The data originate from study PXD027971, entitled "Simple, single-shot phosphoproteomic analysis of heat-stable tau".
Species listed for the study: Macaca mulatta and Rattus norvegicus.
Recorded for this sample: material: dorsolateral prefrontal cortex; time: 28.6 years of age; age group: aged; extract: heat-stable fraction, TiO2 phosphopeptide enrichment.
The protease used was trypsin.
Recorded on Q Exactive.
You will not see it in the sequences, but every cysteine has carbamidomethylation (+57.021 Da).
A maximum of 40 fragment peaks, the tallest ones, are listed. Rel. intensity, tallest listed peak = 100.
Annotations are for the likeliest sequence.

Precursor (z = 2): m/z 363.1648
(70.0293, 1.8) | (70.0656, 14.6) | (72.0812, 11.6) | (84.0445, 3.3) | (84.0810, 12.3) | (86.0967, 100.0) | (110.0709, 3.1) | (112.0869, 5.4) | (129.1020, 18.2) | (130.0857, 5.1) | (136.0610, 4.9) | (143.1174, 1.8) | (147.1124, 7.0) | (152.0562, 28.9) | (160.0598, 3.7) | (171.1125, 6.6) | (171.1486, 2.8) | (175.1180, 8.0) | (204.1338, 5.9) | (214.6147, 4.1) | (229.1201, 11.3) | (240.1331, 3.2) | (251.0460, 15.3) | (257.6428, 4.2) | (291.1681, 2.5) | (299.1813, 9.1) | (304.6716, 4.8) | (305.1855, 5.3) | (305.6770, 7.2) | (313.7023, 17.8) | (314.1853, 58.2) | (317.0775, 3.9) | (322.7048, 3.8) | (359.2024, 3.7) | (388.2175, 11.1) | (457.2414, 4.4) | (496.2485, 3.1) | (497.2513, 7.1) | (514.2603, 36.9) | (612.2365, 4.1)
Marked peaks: y1 = 147.1124 | y2 = 204.1338 | y3 = 291.1681 | y4 = 388.2175 | y6 = 612.2365 | b2 = 171.1125 | y1-H2O = 129.1020 | y1-NH3 = 130.0857 | y5-H3PO4 = 457.2414 | y5-H3PO4++ = 229.1201 | y6-H3PO4 = 514.2603 | b3-H3PO4 = 240.1331 | a2 = 143.1174 | imm. P = 70.0656 | imm. K-NH3 = 84.0810 | imm. L/I = 86.0967
ID: LGS[Phospho]PSGK
ID confidence: 99%
Close rivals: n/a
Molecular formula: C27H49N8O13P
Calculated mass: 724.3157 Da
Precursor error: -0.9 ppm
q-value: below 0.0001
Protein's organism: Macaca mulatta
Measured neutral mass: 724.315 Da